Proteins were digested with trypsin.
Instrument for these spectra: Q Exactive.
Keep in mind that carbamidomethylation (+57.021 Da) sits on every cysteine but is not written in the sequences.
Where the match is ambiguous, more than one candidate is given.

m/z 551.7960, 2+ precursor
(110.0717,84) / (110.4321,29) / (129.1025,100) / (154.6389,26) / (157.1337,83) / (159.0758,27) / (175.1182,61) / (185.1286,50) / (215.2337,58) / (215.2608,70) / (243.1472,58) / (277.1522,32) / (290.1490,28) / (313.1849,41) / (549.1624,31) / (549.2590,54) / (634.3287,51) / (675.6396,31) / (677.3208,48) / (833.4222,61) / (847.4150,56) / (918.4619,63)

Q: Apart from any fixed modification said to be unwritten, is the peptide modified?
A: Modifications to report: none.

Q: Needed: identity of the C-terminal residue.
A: R (arginine).

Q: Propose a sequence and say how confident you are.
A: ALAGLQSASER [99%]

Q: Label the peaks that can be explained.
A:
* 175.1182 = y1 +R
* 549.2590 = y5
* 677.3208 = y6 +Q
* 847.4150 = y8 +GL
* 918.4619 = y9 +A
* 185.1286 = b2 +AL
* 313.1849 = b4 +AG
* 157.1337 = a2

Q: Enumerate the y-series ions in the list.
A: y1, y5, y6, y8 and y9.

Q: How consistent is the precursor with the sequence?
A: Computed m/z 551.7962, giving -0.4 ppm error.

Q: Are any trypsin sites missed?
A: None.

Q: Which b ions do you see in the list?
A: b2 and b4.